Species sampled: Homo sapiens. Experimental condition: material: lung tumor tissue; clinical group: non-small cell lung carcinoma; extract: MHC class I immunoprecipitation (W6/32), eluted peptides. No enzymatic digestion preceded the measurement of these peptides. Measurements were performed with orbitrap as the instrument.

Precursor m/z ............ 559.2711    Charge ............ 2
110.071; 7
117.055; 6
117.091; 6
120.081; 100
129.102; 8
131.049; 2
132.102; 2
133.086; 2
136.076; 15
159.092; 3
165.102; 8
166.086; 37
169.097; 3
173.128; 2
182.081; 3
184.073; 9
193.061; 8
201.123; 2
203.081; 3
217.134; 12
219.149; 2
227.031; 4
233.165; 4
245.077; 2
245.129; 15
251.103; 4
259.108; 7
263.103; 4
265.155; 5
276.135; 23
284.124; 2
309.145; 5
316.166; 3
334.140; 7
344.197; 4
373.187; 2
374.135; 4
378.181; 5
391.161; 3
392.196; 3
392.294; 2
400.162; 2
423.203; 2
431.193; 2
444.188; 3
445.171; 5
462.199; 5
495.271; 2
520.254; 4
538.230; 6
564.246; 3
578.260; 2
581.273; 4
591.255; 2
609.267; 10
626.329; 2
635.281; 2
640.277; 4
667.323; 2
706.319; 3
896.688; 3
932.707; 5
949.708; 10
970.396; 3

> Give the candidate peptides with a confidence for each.
FQFDAPFVF
ID confidence: 0.99

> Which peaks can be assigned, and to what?
120.081 = F immonium; 166.086 = y1; 169.097 = internal AP; 217.134 = internal PF-CO; 245.129 = internal PF; 259.108 = b2-NH3; 263.103 = internal FD; 265.155 = y2; 276.135 = b2; 284.124 = internal DAP; 316.166 = internal APF; 334.140 = internal FDA; 344.197 = internal PFV; 391.161 = internal QFD; 423.203 = b3; 431.193 = internal FDAP; 462.199 = internal QFDA; 538.230 = b4; 581.273 = a5; 591.255 = b5-H2O; 609.267 = b5; 706.319 = b6